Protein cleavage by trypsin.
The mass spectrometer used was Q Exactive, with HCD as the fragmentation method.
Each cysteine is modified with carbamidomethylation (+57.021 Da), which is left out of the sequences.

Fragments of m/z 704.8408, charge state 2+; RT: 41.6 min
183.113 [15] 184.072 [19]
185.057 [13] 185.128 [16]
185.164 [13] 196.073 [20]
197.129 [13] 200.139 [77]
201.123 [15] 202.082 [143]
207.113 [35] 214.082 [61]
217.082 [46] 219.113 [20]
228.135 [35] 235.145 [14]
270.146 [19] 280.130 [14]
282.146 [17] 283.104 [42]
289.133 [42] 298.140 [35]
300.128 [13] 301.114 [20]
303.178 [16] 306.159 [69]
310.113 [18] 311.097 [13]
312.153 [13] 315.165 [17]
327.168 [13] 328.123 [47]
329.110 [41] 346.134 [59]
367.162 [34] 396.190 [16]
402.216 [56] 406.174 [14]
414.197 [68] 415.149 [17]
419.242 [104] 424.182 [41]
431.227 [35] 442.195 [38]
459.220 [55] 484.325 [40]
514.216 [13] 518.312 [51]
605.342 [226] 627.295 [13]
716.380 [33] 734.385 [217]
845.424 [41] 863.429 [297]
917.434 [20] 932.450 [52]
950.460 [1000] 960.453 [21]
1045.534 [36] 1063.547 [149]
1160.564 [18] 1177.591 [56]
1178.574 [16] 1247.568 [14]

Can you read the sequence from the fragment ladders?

Taking the precursor at m/z 704.8408 with its charge of 2+, we get a neutral mass of 1407.667 Da.

y series, reading in from the C-terminus, initial value water plus a proton (19.018):
y2 306.159: +287.141 = possibly M + R, or T + W (order not shown)
y3 419.242: +113.083 = L/I
y4 518.312: +99.070 = V
y5 605.342: +87.030 = S
y6 734.385: +129.043 = E
y7 863.429: +129.044 = E
y8 950.460: +87.031 = S
y9 1063.547: +113.087 = L/I
y10 1177.591: +114.044 = N
The last y ion falls 231.08 short of MH+, which corresponds to possibly A + C(+57.02) (order not shown)

b-ion ladder, read starting at the N-terminus, from a single proton (1.007):
b ion 346.134: +345.127 = an unresolved gap
b ion 459.220: +113.086 = L/I

What the steps support is (231.08 Da)NLSEESVL(287.141 Da); they leave the rest open. L stands for leucine or isoleucine, which have the same mass.

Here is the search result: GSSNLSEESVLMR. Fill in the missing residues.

The gap of 231.08 is GSS, calculated 231.086.
The gap of 287.141 is MR, calculated 287.142.
Its calculated mass is 1407.666 Da, and the precursor gives 1407.667.

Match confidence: 0.99
Fragment matches:
- int. LS-18, 183.11
- int. SN-18, 184.07
- int. NL-28, 200.14
- int. LS, 201.12
- int. SN, 202.08
- b3-18, 214.08
- int. SE, 217.08
- int. NL, 228.14
- y2-17, 289.13
- y2, 306.16
- int. SNL, 315.17
- b4-18, 328.12
- b4-17, 329.11
- b4, 346.13
- y3-17, 402.22
- y3, 419.24
- a5, 431.23
- b5-17, 442.20
- b5, 459.22
- y4, 518.31
- y5, 605.34
- y6-18, 716.38
- y6, 734.39
- y7-18, 845.42
- y7, 863.43
- y8-18, 932.45
- y8, 950.46
- y9-18, 1045.53
- y9, 1063.55
- y10-17, 1160.56
- y10, 1177.59